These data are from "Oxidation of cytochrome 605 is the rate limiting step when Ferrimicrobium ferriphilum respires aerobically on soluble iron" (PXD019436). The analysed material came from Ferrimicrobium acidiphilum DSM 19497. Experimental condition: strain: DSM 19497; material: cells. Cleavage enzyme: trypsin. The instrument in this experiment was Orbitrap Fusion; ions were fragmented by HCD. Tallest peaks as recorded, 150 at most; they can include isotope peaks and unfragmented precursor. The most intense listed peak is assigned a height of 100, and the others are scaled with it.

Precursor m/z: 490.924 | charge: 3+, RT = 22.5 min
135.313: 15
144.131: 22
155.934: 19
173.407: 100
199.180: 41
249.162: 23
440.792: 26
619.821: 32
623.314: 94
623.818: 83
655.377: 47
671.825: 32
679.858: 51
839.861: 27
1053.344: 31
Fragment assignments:
| m/z | ion |
|---|---|
| 623.314 | y5+ |
| 671.825 | y11++ |
Proposed peptides:
#1 KVSQIYEATFER	0.60